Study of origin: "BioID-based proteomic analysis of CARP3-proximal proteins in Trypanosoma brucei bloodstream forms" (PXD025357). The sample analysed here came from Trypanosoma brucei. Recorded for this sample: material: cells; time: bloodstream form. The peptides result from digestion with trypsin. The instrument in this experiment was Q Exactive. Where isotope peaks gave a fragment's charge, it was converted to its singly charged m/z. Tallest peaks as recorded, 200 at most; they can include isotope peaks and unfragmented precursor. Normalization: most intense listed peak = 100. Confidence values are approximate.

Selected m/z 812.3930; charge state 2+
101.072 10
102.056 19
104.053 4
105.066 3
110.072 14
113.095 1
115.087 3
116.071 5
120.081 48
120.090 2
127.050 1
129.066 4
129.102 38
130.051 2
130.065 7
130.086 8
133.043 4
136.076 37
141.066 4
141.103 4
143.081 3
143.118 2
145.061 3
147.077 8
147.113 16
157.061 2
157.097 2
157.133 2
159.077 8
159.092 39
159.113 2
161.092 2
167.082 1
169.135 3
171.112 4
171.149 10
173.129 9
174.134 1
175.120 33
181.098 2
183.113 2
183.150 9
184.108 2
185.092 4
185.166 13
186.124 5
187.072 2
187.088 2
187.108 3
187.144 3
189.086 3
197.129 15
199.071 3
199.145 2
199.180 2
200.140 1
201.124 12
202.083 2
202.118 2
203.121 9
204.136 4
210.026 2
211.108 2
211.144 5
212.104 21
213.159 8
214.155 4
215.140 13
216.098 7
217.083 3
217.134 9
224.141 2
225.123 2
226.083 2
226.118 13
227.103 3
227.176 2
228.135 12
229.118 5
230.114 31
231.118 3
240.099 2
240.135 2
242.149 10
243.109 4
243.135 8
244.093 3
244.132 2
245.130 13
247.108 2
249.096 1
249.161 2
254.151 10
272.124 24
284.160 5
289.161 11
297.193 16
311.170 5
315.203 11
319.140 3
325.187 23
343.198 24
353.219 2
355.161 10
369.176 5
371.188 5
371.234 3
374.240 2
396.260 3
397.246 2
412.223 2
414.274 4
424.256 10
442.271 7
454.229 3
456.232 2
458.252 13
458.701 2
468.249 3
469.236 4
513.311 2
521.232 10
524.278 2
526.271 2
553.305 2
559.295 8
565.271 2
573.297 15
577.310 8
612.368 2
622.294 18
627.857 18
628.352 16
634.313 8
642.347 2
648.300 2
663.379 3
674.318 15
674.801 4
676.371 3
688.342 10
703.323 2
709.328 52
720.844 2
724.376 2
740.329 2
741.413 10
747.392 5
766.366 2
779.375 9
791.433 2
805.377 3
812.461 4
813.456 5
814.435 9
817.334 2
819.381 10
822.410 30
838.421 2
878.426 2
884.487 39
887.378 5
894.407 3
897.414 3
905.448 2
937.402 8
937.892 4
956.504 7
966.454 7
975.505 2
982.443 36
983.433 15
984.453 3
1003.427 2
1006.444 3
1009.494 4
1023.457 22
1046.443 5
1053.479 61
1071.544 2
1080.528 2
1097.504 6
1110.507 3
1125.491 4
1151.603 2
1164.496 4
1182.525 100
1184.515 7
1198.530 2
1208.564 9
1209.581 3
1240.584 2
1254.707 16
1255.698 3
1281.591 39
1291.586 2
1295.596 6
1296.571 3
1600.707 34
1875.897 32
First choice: AGTLVEAC(cam)ISGFENR, probability 0.99
Modified residues: carbamidomethylation on C8
Elemental formula: C68H110N20O24S
Monoisotopic mass: 1622.7723 Da
Backbone bonds with an ion: 12 of 14
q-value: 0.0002
Organism: Trypanosoma brucei
Stretches of unproven order: A1-G2, F12-E13
Assignments:
ion	m/z
a(2)	101.07
immonium E	102.06
immonium F	120.08
b(2)	129.07
immonium C(cam)	133.04
y(1)	175.12
a(3)	202.12
b(3)-H2O	212.10
b(3)	230.11
b(3) M+1	231.12
y(2)	289.16
a(4)	315.20
b(4)-H2O	325.19
b(4)	343.20
a(5)	414.27
b(5)-H2O	424.26
b(5)	442.27
b(6)-H2O	553.31
y(4)	565.27
y(5)	622.29
b(7)	642.35
y(6)	709.33
y(7)-NH3	805.38
y(7)	822.41
y(8)	982.44
y(9)	1053.48
y(10)	1182.53
y(11)	1281.59